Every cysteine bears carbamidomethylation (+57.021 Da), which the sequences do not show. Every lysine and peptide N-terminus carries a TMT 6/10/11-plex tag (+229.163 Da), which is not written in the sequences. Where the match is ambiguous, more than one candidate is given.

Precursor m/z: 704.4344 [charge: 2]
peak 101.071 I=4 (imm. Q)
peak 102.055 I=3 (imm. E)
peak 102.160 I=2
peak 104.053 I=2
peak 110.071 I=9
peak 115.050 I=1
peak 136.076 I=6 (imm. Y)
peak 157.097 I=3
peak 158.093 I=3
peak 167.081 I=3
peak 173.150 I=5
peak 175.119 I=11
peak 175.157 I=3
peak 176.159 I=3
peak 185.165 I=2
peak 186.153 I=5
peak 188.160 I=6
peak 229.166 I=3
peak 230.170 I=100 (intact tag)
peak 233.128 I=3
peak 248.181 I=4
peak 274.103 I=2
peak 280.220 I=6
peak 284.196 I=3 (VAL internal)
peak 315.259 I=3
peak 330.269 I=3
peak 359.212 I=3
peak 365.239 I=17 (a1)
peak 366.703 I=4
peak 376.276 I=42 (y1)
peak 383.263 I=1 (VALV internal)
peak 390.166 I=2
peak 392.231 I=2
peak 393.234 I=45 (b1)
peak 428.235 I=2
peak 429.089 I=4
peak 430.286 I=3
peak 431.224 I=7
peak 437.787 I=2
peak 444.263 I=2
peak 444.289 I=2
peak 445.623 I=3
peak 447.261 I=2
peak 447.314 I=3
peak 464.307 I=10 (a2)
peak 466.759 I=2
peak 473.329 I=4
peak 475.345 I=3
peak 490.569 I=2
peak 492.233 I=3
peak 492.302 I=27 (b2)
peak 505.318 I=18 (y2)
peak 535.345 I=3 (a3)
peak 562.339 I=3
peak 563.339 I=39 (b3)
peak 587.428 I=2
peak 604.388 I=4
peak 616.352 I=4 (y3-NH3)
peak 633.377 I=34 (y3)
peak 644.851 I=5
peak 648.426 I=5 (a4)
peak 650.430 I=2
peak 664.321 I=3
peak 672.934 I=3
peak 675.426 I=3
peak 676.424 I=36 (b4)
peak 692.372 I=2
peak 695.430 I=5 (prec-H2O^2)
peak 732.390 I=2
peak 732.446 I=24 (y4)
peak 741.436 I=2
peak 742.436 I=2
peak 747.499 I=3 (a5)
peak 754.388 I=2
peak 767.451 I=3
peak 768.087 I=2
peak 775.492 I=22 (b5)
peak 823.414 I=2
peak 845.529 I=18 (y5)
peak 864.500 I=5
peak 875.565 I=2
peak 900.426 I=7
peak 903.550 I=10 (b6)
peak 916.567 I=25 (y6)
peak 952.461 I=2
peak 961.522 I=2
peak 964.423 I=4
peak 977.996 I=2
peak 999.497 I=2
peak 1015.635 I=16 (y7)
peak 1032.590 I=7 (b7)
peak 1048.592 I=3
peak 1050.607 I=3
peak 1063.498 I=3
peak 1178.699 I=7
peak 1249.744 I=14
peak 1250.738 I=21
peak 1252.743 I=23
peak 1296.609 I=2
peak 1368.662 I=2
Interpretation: YVALVQEK [0.90] or YVAIVQEK [0.05]
Modified residues: only the fixed ones; Monoisotopic mass: 1406.8539 Da; Order not fixed by the main ion series: none

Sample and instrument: The origin of the sample is Rattus norvegicus. Recorded for this sample: strain: INS-1E; material: cell lysate; medium: Krebs-Ringer bicarbonate HEPES buffer; multiplexed conditions: high glucose 16.7 mM and low glucose 2.5 mM at 5, 30 and 60 min. The proteins had been digested by trypsin. For these measurements the instrument was LTQ Orbitrap Elite.